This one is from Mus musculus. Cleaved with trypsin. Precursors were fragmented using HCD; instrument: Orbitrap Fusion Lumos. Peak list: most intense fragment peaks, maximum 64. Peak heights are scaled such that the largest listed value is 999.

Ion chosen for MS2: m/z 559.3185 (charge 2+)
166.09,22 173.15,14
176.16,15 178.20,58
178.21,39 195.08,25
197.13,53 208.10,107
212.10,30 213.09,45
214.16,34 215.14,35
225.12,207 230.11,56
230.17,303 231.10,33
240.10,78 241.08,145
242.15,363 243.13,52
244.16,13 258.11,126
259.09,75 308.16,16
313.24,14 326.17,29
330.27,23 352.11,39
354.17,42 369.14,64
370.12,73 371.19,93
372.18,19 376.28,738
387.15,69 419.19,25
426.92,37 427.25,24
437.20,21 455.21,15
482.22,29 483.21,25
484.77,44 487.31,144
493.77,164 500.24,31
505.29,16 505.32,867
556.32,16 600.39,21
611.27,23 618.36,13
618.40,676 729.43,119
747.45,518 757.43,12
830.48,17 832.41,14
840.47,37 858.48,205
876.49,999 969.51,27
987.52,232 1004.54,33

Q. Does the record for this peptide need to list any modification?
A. Yes, it has a TMT 6/10/11-plex tag on K7.

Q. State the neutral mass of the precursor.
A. By the relation M = (m/z − 1.00728) × 2, M is 1116.622 Da.

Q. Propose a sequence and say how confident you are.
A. IQEELEK(+229.16)
Conf.: almost certain
Competing matches: -

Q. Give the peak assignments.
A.
214.16	a2
215.14	EL-CO internal
225.12	b2-NH3
230.11	QE-CO internal
230.17	cleaved tag
231.10	EE-CO internal
240.10	QE-H2O internal
241.08	EE-H2O internal
242.15	b2
243.13	EL internal
258.11	QE internal
259.09	EE internal
354.17	b3-NH3
369.14	QEE-H2O internal
371.19	b3
372.18	EEL internal
376.28	y1
387.15	QEE internal
482.22	b4-H2O
483.21	b4-NH3
487.31	y2-H2O
493.77	y6-H2O++
500.24	b4
505.32	y2
600.39	y3-H2O
618.40	y3
729.43	y4-H2O
747.45	y4
858.48	y5-H2O
876.49	y5
987.52	y6-NH3
1004.54	y6

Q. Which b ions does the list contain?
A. b2, b3 and b4.